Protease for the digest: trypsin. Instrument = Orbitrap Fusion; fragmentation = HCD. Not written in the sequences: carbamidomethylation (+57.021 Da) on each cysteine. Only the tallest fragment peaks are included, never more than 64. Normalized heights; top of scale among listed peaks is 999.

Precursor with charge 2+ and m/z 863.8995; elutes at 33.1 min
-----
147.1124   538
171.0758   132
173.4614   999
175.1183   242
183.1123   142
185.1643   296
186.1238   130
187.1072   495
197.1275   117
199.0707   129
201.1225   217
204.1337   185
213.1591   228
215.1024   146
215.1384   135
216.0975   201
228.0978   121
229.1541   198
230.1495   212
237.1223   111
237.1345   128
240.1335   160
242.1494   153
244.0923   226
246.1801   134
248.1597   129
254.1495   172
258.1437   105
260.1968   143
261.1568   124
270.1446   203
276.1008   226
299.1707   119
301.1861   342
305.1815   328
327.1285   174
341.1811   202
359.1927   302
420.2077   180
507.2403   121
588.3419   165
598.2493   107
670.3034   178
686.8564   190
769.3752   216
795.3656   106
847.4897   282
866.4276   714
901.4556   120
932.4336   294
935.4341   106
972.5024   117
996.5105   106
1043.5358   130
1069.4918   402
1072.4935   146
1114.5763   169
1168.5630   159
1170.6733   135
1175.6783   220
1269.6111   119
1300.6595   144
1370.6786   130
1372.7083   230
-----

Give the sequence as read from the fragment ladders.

Converting the precursor at m/z 863.8995 (2+) to neutral mass gives 1725.784 Da.

Take water plus a proton (19.018) as the start and read the y series from the C-terminus:
y1 147.1124: +128.0946 = K
y2 248.1597: +101.0473 = T
y3 305.1815: +57.0218 = G
y4 420.2077: +115.0262 = D
y5 507.2403: +87.0326 = S
y6 670.3034: +163.0631 = Y
y7 769.3752: +99.0718 = V
y8 932.4336: +163.0584 = Y
y9 1069.4918: +137.0582 = H
y10 1168.5630: +99.0712 = V
y11 1269.6111: +101.0481 = T
How far from the last y ion to MH+? 457.18 = unidentified residues

In the b series, reading runs from the N-terminus and begins at a proton (1.007):
b2 215.1024: +214.0951 = perhaps D + V (order unknown)
b ion 795.3656: +580.2632 = unidentified residues

Given the precursor mass, the b ion at 215.1024 and the y ion at 1269.6111 break bonds that are 243.09 apart: perhaps D + Q, or E + N, or G + W (order unknown)

Reading, N- to C-terminus: [gap 214.0951][gap 243.09]TVHYVYSDGTK (unresolved stretches are given as masses).

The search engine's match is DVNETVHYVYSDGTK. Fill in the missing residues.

The gap of 214.0951 is DV, calculated 214.095.
The gap of 243.09 is NE, calculated 243.086.
The whole peptide comes to 1725.785 Da, against 1725.784 measured.

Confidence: 99%
Peak labels: y1 (147.1124); a2 (187.1072); y9 (1069.4918); y3 (305.1815); y8 (932.4336); y7 (769.3752); y2-H2O (230.1495); y4 (420.2077); y6 (670.3034); y10 (1168.5630); b2 (215.1024); y2 (248.1597); y5 (507.2403); y11 (1269.6111); b7 (795.3656)